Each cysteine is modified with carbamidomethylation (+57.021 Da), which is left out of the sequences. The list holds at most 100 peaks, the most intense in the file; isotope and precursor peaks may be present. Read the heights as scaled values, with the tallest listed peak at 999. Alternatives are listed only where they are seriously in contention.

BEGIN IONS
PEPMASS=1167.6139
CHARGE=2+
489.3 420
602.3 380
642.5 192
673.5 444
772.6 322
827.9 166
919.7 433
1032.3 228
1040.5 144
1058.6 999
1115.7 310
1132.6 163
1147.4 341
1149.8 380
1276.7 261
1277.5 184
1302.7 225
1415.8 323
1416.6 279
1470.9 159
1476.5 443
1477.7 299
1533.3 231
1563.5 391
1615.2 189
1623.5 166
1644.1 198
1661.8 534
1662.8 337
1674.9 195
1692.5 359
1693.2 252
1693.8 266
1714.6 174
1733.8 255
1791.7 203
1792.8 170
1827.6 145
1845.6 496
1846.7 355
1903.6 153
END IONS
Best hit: AFPQVVSESIEDLFVAIGDAVK
Match confidence: high, 99%
PTMs: none | Chemical formula: C107H168N24O34 | Calculated mass: 2333.2155 Da | Error: -1.0 ppm | Matched intensity: 55% | Cleavages seen: 11 of 21 | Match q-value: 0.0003 | Observed mass: 2333.213 Da
Fragment ions: 489.3 -> y5, 602.3 -> y6, 673.5 -> y7, 772.6 -> y8, 919.7 -> y9, 1147.4 -> y11, 1276.7 -> y12, 1476.5 -> y14, 1791.7 -> y17, 642.5 -> b6, 1058.6 -> b10, 1302.7 -> b12, 1415.8 -> b13, 1661.8 -> b15, 1674.9 -> y16-18, 1040.5 -> b10-18, 1477.7 -> y14 iso1, 1662.8 -> b15 iso1, 1792.8 -> y17 iso1

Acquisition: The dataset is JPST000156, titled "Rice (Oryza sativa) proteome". The analysed material came from Oryza sativa. Recorded for this sample: material: undifferentiated cultured cells; extract: tryptic digest. Proteins were subjected to digestion with trypsin. Acquisition was done on LTQ Orbitrap. Fragment tolerance: 0.5 m/z.